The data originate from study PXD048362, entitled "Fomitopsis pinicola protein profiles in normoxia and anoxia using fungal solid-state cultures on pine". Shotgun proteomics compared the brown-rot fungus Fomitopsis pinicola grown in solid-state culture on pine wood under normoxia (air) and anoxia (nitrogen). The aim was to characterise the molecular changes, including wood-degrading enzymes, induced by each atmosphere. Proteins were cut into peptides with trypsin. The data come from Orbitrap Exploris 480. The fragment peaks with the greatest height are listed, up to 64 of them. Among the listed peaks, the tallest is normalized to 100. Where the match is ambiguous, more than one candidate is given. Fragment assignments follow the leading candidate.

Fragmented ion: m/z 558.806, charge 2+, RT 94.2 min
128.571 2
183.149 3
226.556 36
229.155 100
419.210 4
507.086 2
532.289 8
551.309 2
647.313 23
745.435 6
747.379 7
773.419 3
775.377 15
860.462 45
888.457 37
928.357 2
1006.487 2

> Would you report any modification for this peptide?
Yes. On the peptide: deamidation on N5.

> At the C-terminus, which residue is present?
Leucine or isoleucine, L/I.

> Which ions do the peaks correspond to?
229.155: y2, 419.210: b3, 532.289: b4, 647.313: b5, 775.377: b7, 888.457: b8, 747.379: a7, 860.462: a8

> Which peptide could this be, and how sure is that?
DFRLN[+0.9840]GALPI (0.99)

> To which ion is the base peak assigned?
At m/z 229.155 the ion is y2, which denotes the last 2 residues (PI), charge 1+.

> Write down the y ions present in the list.
y2.

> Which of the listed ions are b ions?
b3, b4, b5, b7 and b8.